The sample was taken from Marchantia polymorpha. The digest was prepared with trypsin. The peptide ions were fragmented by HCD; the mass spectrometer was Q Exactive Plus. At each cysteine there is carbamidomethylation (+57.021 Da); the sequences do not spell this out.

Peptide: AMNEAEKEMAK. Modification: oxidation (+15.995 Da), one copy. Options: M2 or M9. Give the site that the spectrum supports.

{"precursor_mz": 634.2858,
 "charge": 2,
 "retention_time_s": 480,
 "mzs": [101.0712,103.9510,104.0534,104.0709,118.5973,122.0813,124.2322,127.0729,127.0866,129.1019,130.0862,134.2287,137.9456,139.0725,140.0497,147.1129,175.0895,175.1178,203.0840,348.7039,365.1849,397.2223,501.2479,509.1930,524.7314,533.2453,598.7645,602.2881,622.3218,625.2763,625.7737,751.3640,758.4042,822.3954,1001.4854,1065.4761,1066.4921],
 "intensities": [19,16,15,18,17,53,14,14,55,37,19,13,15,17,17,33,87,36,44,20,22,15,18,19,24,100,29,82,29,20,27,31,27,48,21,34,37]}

M9 is the modified position, so the peptide reads AMNEAEKEM[Oxidation]AK. Compatible with b2 at 203.0840, y9^2 at 533.2453 and y7 at 822.3954: M9. Not compatible: M2.

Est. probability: 0.99
Ion assignments: 104.0534 = immonium M; 129.1019 = y1-H2O; 130.0862 = y1-NH3; 147.1129 = y1; 175.0895 = a2; 203.0840 = b2; 365.1849 = y3; 501.2479 = y9-CH4SO^2; 524.7314 = y9-NH3^2; 533.2453 = y9^2; 598.7645 = y10^2; 602.2881 = p-CH4SO^2; 622.3218 = y5; 625.2763 = p-H2O^2; 625.7737 = p-NH3^2; 751.3640 = y6; 758.4042 = y7-CH4SO; 822.3954 = y7; 1001.4854 = y9-CH4SO; 1065.4761 = y9